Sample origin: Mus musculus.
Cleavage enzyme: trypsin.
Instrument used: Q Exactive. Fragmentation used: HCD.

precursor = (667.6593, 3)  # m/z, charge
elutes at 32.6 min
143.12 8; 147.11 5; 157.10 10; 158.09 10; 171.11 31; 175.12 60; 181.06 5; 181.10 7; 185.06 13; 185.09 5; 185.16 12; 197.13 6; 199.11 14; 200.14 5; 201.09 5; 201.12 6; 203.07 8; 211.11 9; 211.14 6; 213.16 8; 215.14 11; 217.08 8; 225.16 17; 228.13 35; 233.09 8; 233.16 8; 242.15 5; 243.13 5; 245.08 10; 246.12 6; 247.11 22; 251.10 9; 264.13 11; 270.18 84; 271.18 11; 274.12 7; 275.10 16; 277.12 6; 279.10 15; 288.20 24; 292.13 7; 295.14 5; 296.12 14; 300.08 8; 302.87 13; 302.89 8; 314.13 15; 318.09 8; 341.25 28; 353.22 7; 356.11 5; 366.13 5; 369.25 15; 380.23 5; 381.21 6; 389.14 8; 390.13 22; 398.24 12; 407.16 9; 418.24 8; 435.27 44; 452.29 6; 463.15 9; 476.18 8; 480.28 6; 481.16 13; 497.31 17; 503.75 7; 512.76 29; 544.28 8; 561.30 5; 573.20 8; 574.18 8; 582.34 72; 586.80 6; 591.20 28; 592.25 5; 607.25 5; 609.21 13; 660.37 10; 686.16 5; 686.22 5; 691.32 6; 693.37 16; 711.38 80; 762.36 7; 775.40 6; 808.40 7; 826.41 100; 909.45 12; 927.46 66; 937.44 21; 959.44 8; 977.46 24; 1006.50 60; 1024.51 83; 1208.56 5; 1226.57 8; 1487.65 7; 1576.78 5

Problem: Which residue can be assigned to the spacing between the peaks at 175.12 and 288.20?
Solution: A residue mass of 113.08, that of leucine or isoleucine (L/I), matches the observed gap of 113.08.

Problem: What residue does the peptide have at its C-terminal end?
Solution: R, arginine.

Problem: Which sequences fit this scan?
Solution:
1) VGLVQYN(deam)SDPTDEFFLR (0.98)

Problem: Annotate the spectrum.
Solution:
mz,ion
175.12,y(1)
288.20,y(2)
435.27,y(3)
582.34,y(4)
711.38,y(5)
826.41,y(6)
927.46,y(7)
1024.51,y(8)
512.76,y(8)^2+
1226.57,y(10)
157.10,b(2)
270.18,b(3)
369.25,b(4)
497.31,b(5)
660.37,b(6)
775.40,b(7)
977.46,b(9)
158.09,y(1)-17
271.18,y(2)-17
418.24,y(3)-17
693.37,y(5)-18
808.40,y(6)-18
909.45,y(7)-18
1006.50,y(8)-18
503.75,y(8)-18^2+
1208.56,y(10)-18
480.28,b(5)-17
959.44,b(9)-18
341.25,a(4)
143.12,internal GL-28
171.11,internal GL
181.10,internal PT-18
185.06,internal N(deam)S-18
185.16,internal LV-28
199.11,internal PT
200.14,internal VQ-28
203.07,internal N(deam)S
213.16,internal LV
217.08,internal TD
228.13,internal VQ
245.08,internal DE
251.10,internal YN(deam)-28
264.13,internal QY-28
277.12,internal EF
279.10,internal YN(deam)
292.13,internal QY
295.14,internal FF
296.12,internal DPT-18
300.08,internal N(deam)SD-18
314.13,internal DPT
318.09,internal N(deam)SD
366.13,internal YN(deam)S
398.24,internal GLVQ
407.16,internal QYN(deam)
481.16,internal YN(deam)SD

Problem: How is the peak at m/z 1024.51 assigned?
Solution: Peak m/z 1024.51 -> y(8): the last 8 residues (PTDEFFLR), charge 1+.

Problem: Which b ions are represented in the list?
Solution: b2, b3, b4, b5, b6, b7 and b9.

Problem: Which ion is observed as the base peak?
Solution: mz=826.41; ion=y(6); description=the last 6 residues (DEFFLR), charge 1+

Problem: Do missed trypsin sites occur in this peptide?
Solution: There are none.